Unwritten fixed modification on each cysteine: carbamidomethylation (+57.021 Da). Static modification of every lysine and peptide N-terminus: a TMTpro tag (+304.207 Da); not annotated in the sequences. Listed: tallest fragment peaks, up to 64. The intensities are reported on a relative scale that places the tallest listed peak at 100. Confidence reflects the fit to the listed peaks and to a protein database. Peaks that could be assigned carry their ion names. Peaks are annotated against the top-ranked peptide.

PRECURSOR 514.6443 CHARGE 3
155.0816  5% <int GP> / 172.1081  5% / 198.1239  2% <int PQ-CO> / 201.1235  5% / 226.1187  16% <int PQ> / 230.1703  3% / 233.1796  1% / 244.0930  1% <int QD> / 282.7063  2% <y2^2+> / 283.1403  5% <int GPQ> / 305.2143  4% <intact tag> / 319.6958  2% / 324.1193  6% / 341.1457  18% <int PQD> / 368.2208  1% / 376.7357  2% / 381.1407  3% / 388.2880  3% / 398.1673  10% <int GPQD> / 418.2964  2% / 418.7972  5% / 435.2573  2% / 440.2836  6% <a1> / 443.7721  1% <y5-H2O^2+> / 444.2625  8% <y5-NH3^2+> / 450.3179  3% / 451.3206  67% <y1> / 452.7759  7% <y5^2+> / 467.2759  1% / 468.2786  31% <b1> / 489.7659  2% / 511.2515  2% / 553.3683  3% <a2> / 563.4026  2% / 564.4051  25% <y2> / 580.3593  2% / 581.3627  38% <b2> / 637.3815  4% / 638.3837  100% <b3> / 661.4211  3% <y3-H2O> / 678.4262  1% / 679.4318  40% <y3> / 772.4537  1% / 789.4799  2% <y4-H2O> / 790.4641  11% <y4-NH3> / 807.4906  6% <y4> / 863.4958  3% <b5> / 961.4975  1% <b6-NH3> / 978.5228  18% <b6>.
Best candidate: YLGPQDLK
ID confidence: almost certain
PTMs: only the fixed ones
Chemical formula: C59[13C]14H118N12[15N]4O19
Error: +0.0 ppm
Explained intensity: 88%
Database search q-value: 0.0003
From protein: Ankyrin-3 (Ank3, G5E8K5)
Location: 884-891

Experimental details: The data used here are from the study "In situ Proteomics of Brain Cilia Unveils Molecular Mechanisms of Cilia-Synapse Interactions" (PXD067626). Species sampled: Mus musculus. Sample details: extract: streptavidin-enriched biotinylated proteins; fraction: fraction 7. The proteins underwent trypsin digestion. Ions fragmented via HCD.